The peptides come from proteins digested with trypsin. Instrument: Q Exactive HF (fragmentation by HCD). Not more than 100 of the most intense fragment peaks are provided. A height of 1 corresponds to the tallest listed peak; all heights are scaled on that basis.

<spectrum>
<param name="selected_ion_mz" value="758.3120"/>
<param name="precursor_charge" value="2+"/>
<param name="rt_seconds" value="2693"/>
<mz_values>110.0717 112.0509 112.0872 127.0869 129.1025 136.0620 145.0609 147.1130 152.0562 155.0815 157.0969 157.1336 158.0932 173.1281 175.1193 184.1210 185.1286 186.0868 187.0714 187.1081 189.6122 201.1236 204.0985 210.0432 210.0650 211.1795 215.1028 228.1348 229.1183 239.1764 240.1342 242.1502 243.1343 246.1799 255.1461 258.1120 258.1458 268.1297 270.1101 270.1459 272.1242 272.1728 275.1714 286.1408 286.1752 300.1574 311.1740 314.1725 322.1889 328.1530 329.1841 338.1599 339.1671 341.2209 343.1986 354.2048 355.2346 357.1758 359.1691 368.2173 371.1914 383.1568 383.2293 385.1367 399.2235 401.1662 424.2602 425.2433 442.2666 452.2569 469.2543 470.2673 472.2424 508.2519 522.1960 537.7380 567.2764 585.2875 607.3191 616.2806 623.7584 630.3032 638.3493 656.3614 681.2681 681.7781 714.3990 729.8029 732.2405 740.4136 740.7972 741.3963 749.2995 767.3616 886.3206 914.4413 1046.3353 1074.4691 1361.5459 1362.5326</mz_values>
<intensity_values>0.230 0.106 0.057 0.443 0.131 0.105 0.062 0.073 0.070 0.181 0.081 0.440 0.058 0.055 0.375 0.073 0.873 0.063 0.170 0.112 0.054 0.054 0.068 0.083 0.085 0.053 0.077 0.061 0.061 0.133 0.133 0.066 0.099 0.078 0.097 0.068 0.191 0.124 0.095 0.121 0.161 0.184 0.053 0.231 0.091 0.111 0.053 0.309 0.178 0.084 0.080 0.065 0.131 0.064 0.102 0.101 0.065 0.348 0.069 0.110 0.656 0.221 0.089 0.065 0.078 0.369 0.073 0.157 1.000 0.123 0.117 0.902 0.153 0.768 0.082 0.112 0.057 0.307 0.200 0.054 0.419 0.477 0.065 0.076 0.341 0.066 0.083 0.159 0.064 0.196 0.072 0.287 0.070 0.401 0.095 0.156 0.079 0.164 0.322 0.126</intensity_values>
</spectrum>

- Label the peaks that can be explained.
  175.12 y1 +R, 272.17 y2 +P, 470.27 y4 +PT, 630.30 y5 +C[Carbamidomethyl], 767.36 y6 +H, 914.44 y7 +F, 1074.47 y8 +C[Carbamidomethyl], 537.74 y8++, 623.76 y10++ +GD, 1361.55 y11 +N[Deamidated], 681.27 y11++, 729.80 y12++ +P, 155.08 b2 +GP, 270.11 b3 +N[Deamidated], 886.32 b8, 1046.34 b9 +C[Carbamidomethyl], 158.09 y1-NH3, 255.15 y2-NH3, 452.26 y4-H2O, 732.24 b7-NH3, 127.09 a2, 749.30 prec-H2O++, 385.14 internal PN[Deamidated]GD, 110.07 Imm-H, 112.09 Imm-R-NH3

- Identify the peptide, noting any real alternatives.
  GPN[Deamidated]GDC[Carbamidomethyl]FHC[Carbamidomethyl]PTPR (99%)

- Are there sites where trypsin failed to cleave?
  Missed cleavages: none.

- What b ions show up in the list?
  b2, b3, b8 and b9.

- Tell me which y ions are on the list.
  y1, y2, y4, y5, y6, y7, y8, y10, y11 and y12.